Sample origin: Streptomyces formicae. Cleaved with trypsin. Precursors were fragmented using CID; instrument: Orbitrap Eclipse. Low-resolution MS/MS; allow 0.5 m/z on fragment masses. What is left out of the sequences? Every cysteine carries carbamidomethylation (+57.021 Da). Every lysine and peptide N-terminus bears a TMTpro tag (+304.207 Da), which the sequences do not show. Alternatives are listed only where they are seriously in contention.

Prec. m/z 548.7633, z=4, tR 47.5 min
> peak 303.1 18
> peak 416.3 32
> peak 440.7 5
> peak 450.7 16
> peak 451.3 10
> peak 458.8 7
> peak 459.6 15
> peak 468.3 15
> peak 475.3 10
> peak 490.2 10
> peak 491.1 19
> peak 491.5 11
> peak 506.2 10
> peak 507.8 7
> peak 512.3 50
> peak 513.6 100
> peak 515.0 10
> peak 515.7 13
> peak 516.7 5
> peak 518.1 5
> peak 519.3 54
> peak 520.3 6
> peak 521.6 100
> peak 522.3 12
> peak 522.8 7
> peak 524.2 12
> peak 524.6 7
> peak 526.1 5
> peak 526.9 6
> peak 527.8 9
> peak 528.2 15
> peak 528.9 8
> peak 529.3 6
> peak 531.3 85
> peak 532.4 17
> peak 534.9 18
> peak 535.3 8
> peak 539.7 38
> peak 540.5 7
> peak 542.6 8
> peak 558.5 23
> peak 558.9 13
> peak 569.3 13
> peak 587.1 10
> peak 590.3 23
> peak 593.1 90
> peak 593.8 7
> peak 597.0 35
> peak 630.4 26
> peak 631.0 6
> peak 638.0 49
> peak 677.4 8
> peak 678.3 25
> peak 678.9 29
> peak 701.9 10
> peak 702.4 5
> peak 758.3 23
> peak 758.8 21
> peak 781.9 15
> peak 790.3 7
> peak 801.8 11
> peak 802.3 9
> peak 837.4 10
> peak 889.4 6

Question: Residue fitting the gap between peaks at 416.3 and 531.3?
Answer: The match is aspartate (D): gap 115.0, residue mass 115.0.

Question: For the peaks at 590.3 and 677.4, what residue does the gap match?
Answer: The spacing of 87.1 matches serine (S), whose residue mass is 87.0.

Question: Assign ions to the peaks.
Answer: 303.1 y3 | 416.3 y4 | 531.3 y5 | 630.4 y6 | 790.3 y7 | 459.6 y8^2+ | 528.2 y9^2+ | 597.0 y10^2+ | 678.3 y11^2+ | 758.3 y12^2+ | 801.8 y13^2+ | 519.3 b2 | 590.3 b3 | 677.4 b4 | 569.3 b7^2+ | 638.0 b8^2+ | 701.9 b9^2+ | 781.9 b10^2+ | 521.6 b10^3+ | 593.1 b12^3+ | 837.4 b5 or y14^2+ | 520.3 b2 13C | 532.4 y5 13C

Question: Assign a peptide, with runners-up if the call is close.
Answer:
#1 VDASCYHHQCVDLAGR - 99%

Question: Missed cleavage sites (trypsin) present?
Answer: No missed sites.

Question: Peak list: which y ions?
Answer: y3, y4, y5, y6, y7, y8, y9, y10, y11, y12 and y13.

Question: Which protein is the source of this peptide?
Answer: Uncharacterized protein (KY5_2592, A0A291Q758), residues 181 to 196.